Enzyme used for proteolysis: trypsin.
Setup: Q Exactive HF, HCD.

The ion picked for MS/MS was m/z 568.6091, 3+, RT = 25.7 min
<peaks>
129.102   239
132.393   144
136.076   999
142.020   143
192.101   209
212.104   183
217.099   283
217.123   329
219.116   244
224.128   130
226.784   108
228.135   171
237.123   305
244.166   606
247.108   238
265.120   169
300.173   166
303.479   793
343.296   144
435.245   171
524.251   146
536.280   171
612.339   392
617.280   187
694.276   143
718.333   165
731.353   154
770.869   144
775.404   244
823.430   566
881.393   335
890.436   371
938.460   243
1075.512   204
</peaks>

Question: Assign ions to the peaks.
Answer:
- y1-18, 129.10
- immonium Y, 136.08
- int(PN), 212.10
- int(VQ), 228.14
- a2, 237.12
- y2, 244.17
- b2-18, 247.11
- b2, 265.12
- y6, 612.34
- y14(2+), 770.87
- y8, 823.43
- b7, 881.39
- y9, 938.46
- y10, 1075.51

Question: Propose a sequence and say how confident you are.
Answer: YTVQHHDPNPEAAPK
Estimated confidence: near certain, 99%
Other contenders: none close

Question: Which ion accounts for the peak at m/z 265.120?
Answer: Identity of m/z 265.120: b2 - the first 2 residues (YT), charge 1+.

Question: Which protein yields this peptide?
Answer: LD28549p (Dmel\CG10973, Q95RI2), residues 19 to 33.

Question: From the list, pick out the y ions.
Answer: y2, y6, y8, y9, y10 and y14.

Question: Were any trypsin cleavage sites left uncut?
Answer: There are none.